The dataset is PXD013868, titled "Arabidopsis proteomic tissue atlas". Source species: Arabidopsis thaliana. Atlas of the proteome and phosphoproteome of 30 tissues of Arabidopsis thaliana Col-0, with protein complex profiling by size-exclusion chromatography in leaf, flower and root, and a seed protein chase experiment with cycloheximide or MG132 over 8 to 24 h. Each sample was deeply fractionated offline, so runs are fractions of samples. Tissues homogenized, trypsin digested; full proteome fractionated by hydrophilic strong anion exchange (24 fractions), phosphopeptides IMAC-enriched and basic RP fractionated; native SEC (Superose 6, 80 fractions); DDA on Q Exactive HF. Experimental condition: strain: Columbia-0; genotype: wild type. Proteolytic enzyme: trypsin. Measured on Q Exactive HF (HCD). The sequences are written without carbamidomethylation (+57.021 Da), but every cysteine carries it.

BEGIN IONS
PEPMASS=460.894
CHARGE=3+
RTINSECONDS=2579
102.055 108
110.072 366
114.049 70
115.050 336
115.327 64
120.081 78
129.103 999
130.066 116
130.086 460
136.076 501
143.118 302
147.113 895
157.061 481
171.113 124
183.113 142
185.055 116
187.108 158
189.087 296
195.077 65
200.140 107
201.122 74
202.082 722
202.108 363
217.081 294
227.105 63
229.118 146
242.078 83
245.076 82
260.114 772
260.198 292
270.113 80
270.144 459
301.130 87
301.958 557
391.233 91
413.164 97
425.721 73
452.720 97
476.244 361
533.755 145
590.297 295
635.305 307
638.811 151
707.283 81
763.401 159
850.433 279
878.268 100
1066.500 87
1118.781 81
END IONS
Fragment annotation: [(147.113, "y1 +K"), (260.198, "y2 +L"), (391.233, "y3 +M"), (635.305, "y5 +DE"), (763.401, "y6 +K"), (850.433, "y7 +S"), (425.721, "y7++"), (476.244, "y8++ +T"), (1066.500, "y9 +D"), (533.755, "y9++"), (590.297, "y10++ +L"), (202.082, "b2 +SN"), (129.103, "y1-H2O"), (130.086, "y1-NH3"), (638.811, "y11-NH3++"), (185.055, "b2-NH3"), (413.164, "b4-NH3"), (102.055, "immonium E")]
Candidate peptides: {"SNLDTSKDEMLK": "99%"}
Modifications: none
Formula: C56H97N15O23S
Intensity explained: 46%
Measured neutral mass: 1379.660 Da
Order not fixed by the main ion series: S1-N2, D8-E9